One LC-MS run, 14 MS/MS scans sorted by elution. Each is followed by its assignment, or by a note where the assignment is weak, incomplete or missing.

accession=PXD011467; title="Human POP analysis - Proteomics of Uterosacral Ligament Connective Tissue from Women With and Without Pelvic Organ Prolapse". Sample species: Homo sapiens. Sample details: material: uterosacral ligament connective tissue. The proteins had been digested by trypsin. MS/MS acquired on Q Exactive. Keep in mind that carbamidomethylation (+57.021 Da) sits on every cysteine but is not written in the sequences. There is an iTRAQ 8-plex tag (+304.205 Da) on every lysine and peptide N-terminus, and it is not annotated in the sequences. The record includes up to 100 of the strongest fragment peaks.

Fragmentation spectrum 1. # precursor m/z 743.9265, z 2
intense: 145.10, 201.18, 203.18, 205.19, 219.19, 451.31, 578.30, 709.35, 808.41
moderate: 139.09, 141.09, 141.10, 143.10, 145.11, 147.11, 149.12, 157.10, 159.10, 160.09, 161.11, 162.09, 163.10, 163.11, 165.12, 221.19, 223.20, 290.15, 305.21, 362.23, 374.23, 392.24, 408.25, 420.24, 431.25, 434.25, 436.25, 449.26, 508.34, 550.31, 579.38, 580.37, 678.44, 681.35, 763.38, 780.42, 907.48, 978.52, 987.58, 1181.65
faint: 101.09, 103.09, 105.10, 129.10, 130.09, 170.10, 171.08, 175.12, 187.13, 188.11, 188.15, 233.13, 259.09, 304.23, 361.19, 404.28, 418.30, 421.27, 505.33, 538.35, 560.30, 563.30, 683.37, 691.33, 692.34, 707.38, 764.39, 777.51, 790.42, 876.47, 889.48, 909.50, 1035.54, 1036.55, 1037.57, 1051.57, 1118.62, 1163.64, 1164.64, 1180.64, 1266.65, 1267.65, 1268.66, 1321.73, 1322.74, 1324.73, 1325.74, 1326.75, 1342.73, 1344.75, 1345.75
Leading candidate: GSEMVVAGK at M+1 [firm]
Modified residues: only the fixed ones; Matched intensity: 31%; Bonds covered: 8 of 8
Annotation: 305.21 [whole tag] | 362.23 [b1+] | 421.27 [a2+] | 431.25 [b2-H2O+] | 449.26 [b2+] | 451.31 [y1+] | 508.34 [y2+] | 550.31 [a3+] | 560.30 [b3-H2O+] | 578.30 [b3+] | 579.38 [y3+] | 678.44 [y4+] | 681.35 [a4+] | 691.33 [b4-H2O+] | 709.35 [b4+] | 777.51 [y5+] | 780.42 [a5+] | 790.42 [b5-H2O+] | 808.41 [b5+] | 889.48 [b6-H2O+] | 907.48 [b6+] | 978.52 [b7+] | 1035.54 [b8+] | 1036.55 [b8+ iso1]

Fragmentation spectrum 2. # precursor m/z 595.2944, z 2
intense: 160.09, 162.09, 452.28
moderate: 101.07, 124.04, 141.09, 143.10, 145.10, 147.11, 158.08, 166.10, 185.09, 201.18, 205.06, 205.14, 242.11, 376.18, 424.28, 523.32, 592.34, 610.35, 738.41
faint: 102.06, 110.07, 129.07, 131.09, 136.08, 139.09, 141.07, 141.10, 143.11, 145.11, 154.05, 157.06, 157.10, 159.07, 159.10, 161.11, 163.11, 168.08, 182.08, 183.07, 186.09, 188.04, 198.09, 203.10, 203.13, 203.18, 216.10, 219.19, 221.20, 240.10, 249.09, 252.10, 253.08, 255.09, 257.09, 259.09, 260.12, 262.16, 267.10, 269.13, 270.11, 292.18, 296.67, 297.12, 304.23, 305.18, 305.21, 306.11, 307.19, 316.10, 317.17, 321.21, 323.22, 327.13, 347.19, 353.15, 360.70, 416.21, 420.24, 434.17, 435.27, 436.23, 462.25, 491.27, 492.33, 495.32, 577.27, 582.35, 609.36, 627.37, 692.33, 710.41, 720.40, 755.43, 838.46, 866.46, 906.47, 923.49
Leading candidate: FASQQGM[Oxidation]T [firm]
Modified residues: oxidation on M7; Precursor mass error: -0.8 ppm; Matched intensity: 22%; Bonds covered: 6 of 7
Annotation: 101.07 [imm. Q] | 102.06 [y1-H2O+] | 203.10 [y2-CH4SO+] | 249.09 [y2-H2O+] | 260.12 [y3-CH4SO+] | 267.10 [y2+] | 305.21 [whole tag] | 306.11 [y3-H2O+] | 424.28 [a1+] | 434.17 [y4-H2O+] | 452.28 [b1+] | 495.32 [a2+] | 523.32 [b2+] | 582.35 [a3+] | 592.34 [b3-H2O+] | 610.35 [b3+] | 710.41 [a4+] | 720.40 [b4-H2O+] | 738.41 [b4+] | 866.46 [b5+] | 906.47 [b6-NH3+] | 923.49 [b6+]

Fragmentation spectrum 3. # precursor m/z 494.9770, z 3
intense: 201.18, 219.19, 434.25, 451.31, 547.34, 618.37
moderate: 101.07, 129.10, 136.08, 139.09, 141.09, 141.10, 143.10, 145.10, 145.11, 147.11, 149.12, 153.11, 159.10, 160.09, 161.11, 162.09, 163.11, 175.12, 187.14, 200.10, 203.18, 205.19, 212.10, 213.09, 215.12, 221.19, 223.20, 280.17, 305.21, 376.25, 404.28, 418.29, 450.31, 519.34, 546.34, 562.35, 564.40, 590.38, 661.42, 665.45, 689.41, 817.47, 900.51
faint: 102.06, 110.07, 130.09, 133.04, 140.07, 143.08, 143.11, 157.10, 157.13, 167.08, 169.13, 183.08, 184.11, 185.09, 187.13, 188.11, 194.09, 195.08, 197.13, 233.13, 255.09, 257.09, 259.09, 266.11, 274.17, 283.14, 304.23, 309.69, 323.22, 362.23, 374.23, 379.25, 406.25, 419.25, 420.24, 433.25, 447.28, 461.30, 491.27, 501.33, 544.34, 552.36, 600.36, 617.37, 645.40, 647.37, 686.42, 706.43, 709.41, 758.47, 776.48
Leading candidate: ELAAQTIK at M+1 [firm]
Modified residues: only the fixed ones; Matched intensity: 46%; Bonds covered: 7 of 7
Annotation: 101.07 [imm. Q] | 102.06 [imm. E] | 200.10 [int AQ] | 305.21 [whole tag] | 434.25 [b1+] | 451.31 [y1+] | 519.34 [a2+] | 547.34 [b2+] | 564.40 [y2+] | 590.38 [a3+] | 600.36 [b3-H2O+] | 618.37 [b3+] | 661.42 [a4+] | 665.45 [y3+] | 689.41 [b4+] | 776.48 [y4-NH3+] | 817.47 [b5+] | 900.51 [b6-H2O+]

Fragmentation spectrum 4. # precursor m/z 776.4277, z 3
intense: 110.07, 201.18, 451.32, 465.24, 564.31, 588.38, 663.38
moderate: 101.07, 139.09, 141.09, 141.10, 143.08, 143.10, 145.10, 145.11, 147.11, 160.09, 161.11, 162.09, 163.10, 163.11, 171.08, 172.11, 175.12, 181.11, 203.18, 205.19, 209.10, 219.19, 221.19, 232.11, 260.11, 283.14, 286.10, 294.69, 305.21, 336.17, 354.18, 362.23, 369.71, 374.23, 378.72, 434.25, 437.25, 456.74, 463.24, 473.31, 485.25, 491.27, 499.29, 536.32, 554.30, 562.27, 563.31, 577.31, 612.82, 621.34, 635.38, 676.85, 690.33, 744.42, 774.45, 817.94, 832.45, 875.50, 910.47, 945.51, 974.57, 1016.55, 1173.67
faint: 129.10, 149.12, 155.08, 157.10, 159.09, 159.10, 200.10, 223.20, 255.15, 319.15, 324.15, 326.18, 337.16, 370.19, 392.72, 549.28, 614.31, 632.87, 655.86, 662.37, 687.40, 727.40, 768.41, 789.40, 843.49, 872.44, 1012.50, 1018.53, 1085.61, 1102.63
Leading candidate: CVVPGQAHAQVTWHK at M+1 [firm]
Modified residues: only the fixed ones; Matched intensity: 53%; Bonds covered: 12 of 14
Annotation: 101.07 [imm. Q] | 110.07 [imm. H] | 155.08 [int PG] | 159.09 [imm. W] | 172.11 [int QA-CO] | 181.11 [int AH-CO] | 200.10 [int QA] | 209.10 [int AH] | 283.14 [int PGQ] | 294.69 [y2++] | 305.21 [whole tag] | 324.15 [int WH] | 337.16 [int QAH] | 354.18 [int PGQA] | 437.25 [a1+] | 451.32 [y1+] | 465.24 [b1+] | 536.32 [a2+] | 562.27 [int PGQAHA] | 564.31 [b2+] | 577.31 [b8++] | 588.38 [y2+] | 612.82 [b9++] | 635.38 [a3+] | 655.86 [y8++] | 663.38 [b3+] | 676.85 [b10++] | 768.41 [b12-NH3++] | 774.45 [y3+] | 832.45 [y12++] | 875.50 [y4+] | 945.51 [b6+] | 974.57 [y5+] | 1016.55 [b7+] | 1085.61 [y6-NH3+] | 1102.63 [y6+] | 1173.67 [y7+]

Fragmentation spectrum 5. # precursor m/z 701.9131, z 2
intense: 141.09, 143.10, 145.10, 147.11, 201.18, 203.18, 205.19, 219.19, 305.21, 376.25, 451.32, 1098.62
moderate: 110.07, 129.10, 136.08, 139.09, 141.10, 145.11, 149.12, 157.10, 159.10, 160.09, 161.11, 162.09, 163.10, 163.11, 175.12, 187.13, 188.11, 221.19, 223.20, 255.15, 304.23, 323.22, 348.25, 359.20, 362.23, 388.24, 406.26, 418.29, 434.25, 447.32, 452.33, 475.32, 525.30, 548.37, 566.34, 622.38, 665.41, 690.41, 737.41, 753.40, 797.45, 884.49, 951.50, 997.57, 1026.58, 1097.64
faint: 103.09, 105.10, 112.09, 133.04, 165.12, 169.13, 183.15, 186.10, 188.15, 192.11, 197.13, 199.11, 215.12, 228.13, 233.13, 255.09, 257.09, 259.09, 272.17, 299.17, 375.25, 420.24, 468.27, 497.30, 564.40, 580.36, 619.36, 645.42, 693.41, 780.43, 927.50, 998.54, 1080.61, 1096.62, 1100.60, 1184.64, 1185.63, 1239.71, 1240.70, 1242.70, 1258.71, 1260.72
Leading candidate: AVFDVDK at M+1 [firm]
Modified residues: only the fixed ones; Matched intensity: 21%; Bonds covered: 6 of 6
Annotation: 305.21 [whole tag] | 348.25 [a1+] | 376.25 [b1+] | 447.32 [a2+] | 451.32 [y1+] | 475.32 [b2+] | 566.34 [y2+] | 622.38 [b3+] | 665.41 [y3+] | 737.41 [b4+] | 780.43 [y4+] | 927.50 [y5+] | 951.50 [b6+] | 1026.58 [y6+]

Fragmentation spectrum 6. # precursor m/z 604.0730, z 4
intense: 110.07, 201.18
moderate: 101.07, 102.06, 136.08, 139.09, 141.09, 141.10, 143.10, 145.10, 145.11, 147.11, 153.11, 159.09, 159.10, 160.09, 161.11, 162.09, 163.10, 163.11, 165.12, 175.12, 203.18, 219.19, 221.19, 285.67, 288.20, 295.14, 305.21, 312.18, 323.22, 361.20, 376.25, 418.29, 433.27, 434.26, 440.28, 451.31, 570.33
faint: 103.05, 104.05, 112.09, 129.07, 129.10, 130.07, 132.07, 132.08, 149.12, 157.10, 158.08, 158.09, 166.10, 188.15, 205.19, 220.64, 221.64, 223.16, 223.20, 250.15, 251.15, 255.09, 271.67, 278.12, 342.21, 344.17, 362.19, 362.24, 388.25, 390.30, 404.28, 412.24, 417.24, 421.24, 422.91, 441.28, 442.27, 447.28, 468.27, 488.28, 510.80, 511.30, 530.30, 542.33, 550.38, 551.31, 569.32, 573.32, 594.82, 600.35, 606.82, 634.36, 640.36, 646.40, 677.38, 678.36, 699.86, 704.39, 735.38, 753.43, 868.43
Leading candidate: QHLASIYEKEEDWR at M+1 [tentative]
Annotation: 101.07 [imm. Q] | 102.06 [imm. E] | 110.07 [imm. H] | 112.09 [imm. R-NH3] | 136.08 [imm. Y] | 158.09 [y1-NH3+] | 159.09 [imm. W] | 175.12 [y1+] | 285.67 [b2++] | 305.21 [whole tag] | 342.21 [b3++] | 344.17 [y2-NH3+] | 361.20 [y2+] | 412.24 [b5-H2O++] | 421.24 [b5++] | 433.27 [b1+] | 542.33 [a2+] | 570.33 [b2+]

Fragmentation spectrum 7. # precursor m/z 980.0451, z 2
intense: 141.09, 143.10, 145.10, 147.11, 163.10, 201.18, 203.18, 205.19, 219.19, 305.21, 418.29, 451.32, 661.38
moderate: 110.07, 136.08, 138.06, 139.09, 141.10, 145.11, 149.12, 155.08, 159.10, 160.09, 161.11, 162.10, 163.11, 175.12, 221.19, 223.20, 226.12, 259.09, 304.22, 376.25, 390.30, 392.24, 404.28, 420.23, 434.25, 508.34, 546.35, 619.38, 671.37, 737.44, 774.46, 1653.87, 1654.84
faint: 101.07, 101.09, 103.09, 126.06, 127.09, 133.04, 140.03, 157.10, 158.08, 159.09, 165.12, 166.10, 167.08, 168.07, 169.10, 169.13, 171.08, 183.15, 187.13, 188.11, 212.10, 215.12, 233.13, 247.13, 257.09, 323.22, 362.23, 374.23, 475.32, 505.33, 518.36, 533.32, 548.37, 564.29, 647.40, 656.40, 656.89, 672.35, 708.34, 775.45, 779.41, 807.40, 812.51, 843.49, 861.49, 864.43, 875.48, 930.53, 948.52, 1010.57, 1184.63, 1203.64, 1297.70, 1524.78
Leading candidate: LQDLSSCITQGK at M+1 [firm]
Modified residues: only the fixed ones; Matched intensity: 24%; Bonds covered: 9 of 11
Annotation: 101.07 [imm. Q] | 133.04 [imm. C(cam)] | 305.21 [whole tag] | 390.30 [a1+] | 418.29 [b1+] | 451.32 [y1+] | 508.34 [y2+] | 518.36 [a2+] | 546.35 [b2+] | 661.38 [b3+] | 737.44 [y4+] | 774.46 [b4+] | 843.49 [b5-H2O+] | 861.49 [b5+] | 948.52 [b6+] | 1010.57 [y6+] | 1184.63 [y8+] | 1203.64 [b8-H2O+] | 1297.70 [y9+]

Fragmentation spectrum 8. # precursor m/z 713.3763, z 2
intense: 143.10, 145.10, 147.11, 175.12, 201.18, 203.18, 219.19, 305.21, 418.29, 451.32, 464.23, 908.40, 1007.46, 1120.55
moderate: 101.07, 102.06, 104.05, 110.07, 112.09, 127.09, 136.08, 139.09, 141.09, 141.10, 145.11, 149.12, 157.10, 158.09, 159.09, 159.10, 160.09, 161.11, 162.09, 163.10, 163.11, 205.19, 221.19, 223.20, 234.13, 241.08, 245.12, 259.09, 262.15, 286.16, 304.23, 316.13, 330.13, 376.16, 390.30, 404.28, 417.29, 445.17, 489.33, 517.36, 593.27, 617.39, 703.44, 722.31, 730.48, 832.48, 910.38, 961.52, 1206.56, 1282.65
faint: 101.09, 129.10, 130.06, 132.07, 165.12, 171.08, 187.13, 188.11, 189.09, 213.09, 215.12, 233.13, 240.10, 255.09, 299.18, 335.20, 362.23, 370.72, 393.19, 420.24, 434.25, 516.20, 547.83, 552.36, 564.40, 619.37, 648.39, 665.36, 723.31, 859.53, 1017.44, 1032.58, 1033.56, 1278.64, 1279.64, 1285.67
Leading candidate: LVWEEAMSR at M+1 [firm]
Modified residues: only the fixed ones; Matched intensity: 34%; Bonds covered: 8 of 8
Annotation: 102.06 [imm. E] | 104.05 [imm. M] | 112.09 [imm. R-NH3] | 158.09 [y1-NH3+] | 159.09 [imm. W] | 175.12 [y1+] | 245.12 [y2-NH3+] | 262.15 [y2+] | 330.13 [int EEA] | 376.16 [y3-NH3+] | 390.30 [a1+] | 393.19 [y3+] | 418.29 [b1+] | 445.17 [int WEE] | 464.23 [y4+] | 517.36 [b2+] | 593.27 [y5+] | 703.44 [b3+] | 722.31 [y6+] | 832.48 [b4+] | 908.40 [y7+] | 961.52 [b5+] | 1007.46 [y8+] | 1032.58 [b6+]

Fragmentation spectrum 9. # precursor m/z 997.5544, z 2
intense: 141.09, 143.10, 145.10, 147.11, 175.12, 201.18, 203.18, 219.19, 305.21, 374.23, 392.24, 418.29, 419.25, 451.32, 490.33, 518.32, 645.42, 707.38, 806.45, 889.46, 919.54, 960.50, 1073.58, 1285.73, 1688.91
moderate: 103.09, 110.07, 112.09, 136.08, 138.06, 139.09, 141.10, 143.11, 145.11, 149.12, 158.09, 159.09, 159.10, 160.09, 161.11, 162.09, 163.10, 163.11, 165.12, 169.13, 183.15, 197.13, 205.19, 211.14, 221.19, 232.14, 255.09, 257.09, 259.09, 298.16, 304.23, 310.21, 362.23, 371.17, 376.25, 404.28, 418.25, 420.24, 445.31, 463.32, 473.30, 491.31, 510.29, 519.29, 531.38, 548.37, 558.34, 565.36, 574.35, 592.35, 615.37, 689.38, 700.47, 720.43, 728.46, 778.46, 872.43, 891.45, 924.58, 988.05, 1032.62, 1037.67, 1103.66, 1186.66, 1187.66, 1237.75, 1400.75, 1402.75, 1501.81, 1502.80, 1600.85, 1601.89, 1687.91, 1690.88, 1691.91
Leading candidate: SVTDVIIAPLCTSVGR at M+2 [firm]
Modified residues: only the fixed ones; Matched intensity: 33%; Bonds covered: 12 of 15
Annotation: 112.09 [imm. R-NH3] | 158.09 [y1-NH3+] | 175.12 [y1+] | 232.14 [y2+] | 305.21 [whole tag] | 371.17 [int PLC] | 392.24 [b1+] | 418.25 [y4+] | 463.32 [a2+] | 473.30 [b2-H2O+] | 491.31 [b2+] | 519.29 [y5+] | 574.35 [b3-H2O+] | 592.35 [b3+] | 689.38 [b4-H2O+] | 707.38 [b4+] | 778.46 [a5+] | 806.45 [b5+] | 872.43 [y8-NH3+] | 889.46 [y8+] | 919.54 [b6+] | 960.50 [y9+] | 988.05 [prec-NH3++] | 1032.62 [b7+] | 1073.58 [y10+] | 1103.66 [b8+] | 1186.66 [y11+] | 1187.66 [y11+ iso1] | 1285.73 [y12+] | 1400.75 [y13+] | 1501.81 [y14+]

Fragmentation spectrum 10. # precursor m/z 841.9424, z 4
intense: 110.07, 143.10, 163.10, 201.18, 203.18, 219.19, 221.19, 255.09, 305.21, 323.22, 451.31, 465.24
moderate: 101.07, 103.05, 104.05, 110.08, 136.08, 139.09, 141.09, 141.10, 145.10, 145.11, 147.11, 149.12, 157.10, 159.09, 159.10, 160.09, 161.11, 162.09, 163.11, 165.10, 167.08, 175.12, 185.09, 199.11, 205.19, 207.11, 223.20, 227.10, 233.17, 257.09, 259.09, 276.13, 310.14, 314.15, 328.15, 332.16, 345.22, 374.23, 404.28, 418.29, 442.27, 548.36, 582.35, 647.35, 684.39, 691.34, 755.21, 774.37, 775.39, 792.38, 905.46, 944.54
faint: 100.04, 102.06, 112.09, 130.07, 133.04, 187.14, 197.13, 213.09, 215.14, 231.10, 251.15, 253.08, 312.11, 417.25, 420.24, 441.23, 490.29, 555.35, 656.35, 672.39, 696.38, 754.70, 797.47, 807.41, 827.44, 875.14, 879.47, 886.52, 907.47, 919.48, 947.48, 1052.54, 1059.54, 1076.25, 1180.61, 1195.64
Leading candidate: HLEIFHTEFQNLLDADKNEDLGR at M+2 [tentative]
Annotation: 101.07 [imm. Q] | 102.06 [imm. E] | 110.07 [imm. H] | 112.09 [imm. R-NH3] | 175.12 [y1+] | 305.21 [whole tag] | 345.22 [y3+] | 441.23 [y9+++] | 442.27 [b1+] | 555.35 [b2+] | 647.35 [b8-H2O++] | 656.35 [b8++] | 684.39 [b3+] | 775.39 [y11++] | 797.47 [b4+] | 907.47 [b12++] | 944.54 [b5+]

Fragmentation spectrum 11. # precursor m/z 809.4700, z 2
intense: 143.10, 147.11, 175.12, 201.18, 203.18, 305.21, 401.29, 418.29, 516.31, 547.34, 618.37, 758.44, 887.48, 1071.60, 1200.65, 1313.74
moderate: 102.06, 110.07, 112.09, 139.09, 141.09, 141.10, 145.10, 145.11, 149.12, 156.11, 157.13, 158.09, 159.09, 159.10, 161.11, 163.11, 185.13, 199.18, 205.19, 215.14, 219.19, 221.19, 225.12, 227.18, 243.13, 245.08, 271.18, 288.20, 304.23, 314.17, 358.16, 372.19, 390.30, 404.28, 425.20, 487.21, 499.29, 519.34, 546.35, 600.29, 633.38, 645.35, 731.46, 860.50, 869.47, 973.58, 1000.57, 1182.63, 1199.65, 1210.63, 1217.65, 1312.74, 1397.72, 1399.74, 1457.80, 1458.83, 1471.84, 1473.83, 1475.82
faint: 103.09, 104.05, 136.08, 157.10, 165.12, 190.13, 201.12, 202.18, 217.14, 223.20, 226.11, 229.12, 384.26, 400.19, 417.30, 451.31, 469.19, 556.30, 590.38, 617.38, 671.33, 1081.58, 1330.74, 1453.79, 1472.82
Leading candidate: IQ[Deamidated]AIELEDLLR [firm]
Modified residues: deamidation on Q2; Precursor mass error: -2.3 ppm; Matched intensity: 65%; Bonds covered: 10 of 10
Annotation: 102.06 [imm. E] | 112.09 [imm. R-NH3] | 157.13 [int AI-CO] | 158.09 [y1-NH3+] | 175.12 [y1+] | 185.13 [int AI] | 199.18 [int LL-CO] | 201.12 [int DL-CO] | 215.14 [int IE-CO] | 225.12 [int IE-H2O] | 227.18 [int LL] | 229.12 [int DL] | 243.13 [int IE] | 245.08 [int ED] | 271.18 [y2-NH3+] | 288.20 [y2+] | 314.17 [int Q[Deamidated]AI] | 358.16 [int LED] | 384.26 [y3-NH3+] | 390.30 [a1+] | 401.29 [y3+] | 418.29 [b1+] | 499.29 [y4-NH3+] | 516.31 [y4+] | 519.34 [a2+] | 547.34 [b2+] | 590.38 [a3+] | 618.37 [b3+] | 645.35 [y5+] | 731.46 [b4+] | 758.44 [y6+] | 860.50 [b5+] | 869.47 [y7-H2O+] | 887.48 [y7+] | 973.58 [b6+] | 1000.57 [y8+] | 1071.60 [y9+] | 1182.63 [y10-H2O+] | 1199.65 [b8-H2O+] | 1200.65 [y10+] | 1217.65 [b8+] | 1312.74 [b9-H2O+] | 1313.74 [b9-NH3+] | 1330.74 [b9+]

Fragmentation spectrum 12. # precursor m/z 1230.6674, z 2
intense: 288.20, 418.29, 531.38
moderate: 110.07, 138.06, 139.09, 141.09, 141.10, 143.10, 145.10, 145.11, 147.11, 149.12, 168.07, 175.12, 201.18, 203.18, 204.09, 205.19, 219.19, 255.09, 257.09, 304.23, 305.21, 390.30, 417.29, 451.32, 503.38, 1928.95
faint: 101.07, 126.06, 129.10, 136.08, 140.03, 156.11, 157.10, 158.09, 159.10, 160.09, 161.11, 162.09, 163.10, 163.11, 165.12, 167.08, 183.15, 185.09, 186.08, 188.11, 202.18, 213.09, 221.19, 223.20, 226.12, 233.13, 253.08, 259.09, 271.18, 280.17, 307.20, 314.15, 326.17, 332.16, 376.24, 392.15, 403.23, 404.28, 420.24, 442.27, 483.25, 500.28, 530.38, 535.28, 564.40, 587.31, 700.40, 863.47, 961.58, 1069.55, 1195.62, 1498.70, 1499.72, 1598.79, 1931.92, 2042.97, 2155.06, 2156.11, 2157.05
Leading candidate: LLPSFVSSENAFYLSPDIR at M+1 [firm]
Modified residues: only the fixed ones; Matched intensity: 47%; Bonds covered: 11 of 18
Annotation: 136.08 [imm. Y] | 157.10 [int PS-CO] | 158.09 [y1-NH3+] | 167.08 [int PS-H2O] | 175.12 [y1+] | 185.09 [int PS] | 213.09 [int PD] | 271.18 [y2-NH3+] | 288.20 [y2+] | 314.15 [int PSF-H2O] | 326.17 [int PDI] | 332.16 [int PSF] | 390.30 [a1+] | 403.23 [y3+] | 418.29 [b1+] | 483.25 [y4-NH3+] | 500.28 [y4+] | 503.38 [a2+] | 531.38 [b2+] | 587.31 [y5+] | 700.40 [y6+] | 863.47 [y7+] | 1195.62 [y10+] | 1498.70 [y13+] | 1499.72 [y13+ iso1] | 1928.95 [y17+] | 2155.06 [b17-NH3+]

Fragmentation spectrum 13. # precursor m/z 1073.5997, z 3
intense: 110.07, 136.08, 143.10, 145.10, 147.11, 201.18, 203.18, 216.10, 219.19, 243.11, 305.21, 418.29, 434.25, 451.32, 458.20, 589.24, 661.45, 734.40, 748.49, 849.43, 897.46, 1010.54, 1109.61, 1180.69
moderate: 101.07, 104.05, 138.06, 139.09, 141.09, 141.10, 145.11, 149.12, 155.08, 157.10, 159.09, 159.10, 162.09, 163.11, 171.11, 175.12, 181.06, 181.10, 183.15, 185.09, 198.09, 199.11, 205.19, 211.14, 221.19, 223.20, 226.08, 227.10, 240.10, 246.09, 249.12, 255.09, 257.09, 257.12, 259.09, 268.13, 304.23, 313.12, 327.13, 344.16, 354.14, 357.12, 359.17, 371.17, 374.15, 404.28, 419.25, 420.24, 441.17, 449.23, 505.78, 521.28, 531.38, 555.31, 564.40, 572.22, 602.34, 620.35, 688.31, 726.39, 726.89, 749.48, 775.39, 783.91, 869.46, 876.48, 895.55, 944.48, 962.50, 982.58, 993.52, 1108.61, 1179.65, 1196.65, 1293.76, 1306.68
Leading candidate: ESVNYLVSQQNMLLIPTSFSPLK at M+2 [firm]
Modified residues: only the fixed ones; Matched intensity: 43%; Bonds covered: 16 of 22
Annotation: 101.07 [imm. Q] | 104.05 [imm. M] | 136.08 [imm. Y] | 344.16 [int SQQ] | 359.17 [int NML] | 371.17 [int QQN] | 374.15 [int QNM] | 434.25 [b1+] | 451.32 [y1+] | 458.20 [int SQQN] | 521.28 [b2+] | 564.40 [y2+] | 602.34 [b3-H2O+] | 620.35 [b3+] | 661.45 [y3+] | 734.40 [b4+] | 748.49 [y4+] | 869.46 [a5+] | 895.55 [y5+] | 897.46 [b5+] | 982.58 [y6+] | 993.52 [b6-NH3+] | 1010.54 [b6+] | 1109.61 [b7+] | 1180.69 [y8+] | 1196.65 [b8+] | 1293.76 [y9+] | 1306.68 [b9-H2O+]

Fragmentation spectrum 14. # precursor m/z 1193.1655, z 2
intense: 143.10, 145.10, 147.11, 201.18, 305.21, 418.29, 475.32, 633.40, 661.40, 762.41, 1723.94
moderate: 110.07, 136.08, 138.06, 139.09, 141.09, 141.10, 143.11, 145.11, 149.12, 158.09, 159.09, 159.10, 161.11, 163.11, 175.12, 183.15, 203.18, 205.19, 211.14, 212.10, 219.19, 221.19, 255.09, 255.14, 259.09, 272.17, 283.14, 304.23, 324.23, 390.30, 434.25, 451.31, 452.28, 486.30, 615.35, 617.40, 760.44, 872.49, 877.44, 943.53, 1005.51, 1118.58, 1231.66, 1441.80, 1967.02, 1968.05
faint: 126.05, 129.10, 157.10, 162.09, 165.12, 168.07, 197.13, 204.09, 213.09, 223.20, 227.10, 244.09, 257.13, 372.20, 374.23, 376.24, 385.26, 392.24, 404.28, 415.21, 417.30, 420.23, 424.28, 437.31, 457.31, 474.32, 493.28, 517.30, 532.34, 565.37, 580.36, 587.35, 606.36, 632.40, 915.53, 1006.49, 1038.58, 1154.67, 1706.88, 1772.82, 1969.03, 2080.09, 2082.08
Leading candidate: IGWPNAPILIQDFETLPR at M+1 [firm]
Modified residues: only the fixed ones; Matched intensity: 51%; Bonds covered: 15 of 17
Annotation: 158.09 [y1-NH3+] | 159.09 [imm. W] | 175.12 [y1+] | 183.15 [int PI-CO] | 211.14 [int PI] | 212.10 [int PN] | 244.09 [int QD] | 255.14 [y2-NH3+] | 272.17 [y2+] | 283.14 [int PNA] | 324.23 [int PIL] | 385.26 [y3+] | 390.30 [a1+] | 418.29 [b1+] | 437.31 [int PILI] | 457.31 [b2-H2O+] | 475.32 [b2+] | 486.30 [y4+] | 565.37 [int PILIQ] | 606.36 [int PNAPIL] | 615.35 [y5+] | 633.40 [a3+] | 661.40 [b3+] | 762.41 [y6+] | 872.49 [b5+] | 877.44 [y7+] | 915.53 [a6+] | 943.53 [b6+] | 1005.51 [y8+] | 1118.58 [y9+] | 1231.66 [y10+] | 1441.80 [y12+] | 1706.88 [y15-NH3+] | 1723.94 [y15+] | 1967.02 [y17+]